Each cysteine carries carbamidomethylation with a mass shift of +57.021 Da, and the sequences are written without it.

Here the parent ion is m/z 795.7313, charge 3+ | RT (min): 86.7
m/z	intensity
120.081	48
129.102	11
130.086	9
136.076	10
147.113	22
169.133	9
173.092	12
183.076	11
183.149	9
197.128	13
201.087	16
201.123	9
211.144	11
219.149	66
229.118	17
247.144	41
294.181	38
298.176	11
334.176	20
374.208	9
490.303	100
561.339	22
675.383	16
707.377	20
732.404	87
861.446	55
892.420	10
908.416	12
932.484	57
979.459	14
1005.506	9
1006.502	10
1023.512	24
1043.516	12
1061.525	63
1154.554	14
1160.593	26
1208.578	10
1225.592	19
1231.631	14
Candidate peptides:
* FVSPLYTTNMAVEAEGNAPVFK - 0.99
Modified residues: none
Chemical formula: C109H165N25O33S
Intensity explained: 94%
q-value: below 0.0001
Protein: Vitellogenin domain-containing protein (apobb.1, A0A8C4GX89)
Protein's organism: Dicentrarchus labrax
Precursor neutral mass: 2384.172 Da
Order taken from the database: F1-V2, P4-Y6, T7-N9
Fragment ions: y1 (147.113), y2 (294.181), y3^2 (197.128), y4 (490.303), y5 (561.339), y6 (675.383), y7 (732.404), y8 (861.446), y9 (932.484), y10 (1061.525), y11 (1160.593), y12 (1231.631), b2 (247.144), b3 (334.176), b6 (707.377), b9 (1023.512), b10 (1154.554), b11 (1225.592), y1-H2O (129.102), y1-NH3 (130.086), y10-H2O (1043.516), b9-H2O (1005.506), a2 (219.149), int EA-CO (173.092), int EA-H2O (183.076), int PL-CO (183.149), int EA (201.087), int VE-CO (201.123), int PL (211.144), int VE (229.118), int SPL (298.176), int PLY (374.208), immonium F (120.081), immonium Y (136.076), b9-H2O iso1 (1006.502)

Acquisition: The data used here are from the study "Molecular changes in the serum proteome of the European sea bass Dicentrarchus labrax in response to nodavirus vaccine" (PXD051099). The sample analysed here came from Dicentrarchus labrax. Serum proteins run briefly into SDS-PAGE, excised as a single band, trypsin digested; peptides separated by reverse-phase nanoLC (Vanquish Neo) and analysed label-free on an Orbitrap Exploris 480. Sample details: material: blood serum. Proteolysis: trypsin. The data come from Orbitrap Exploris 480.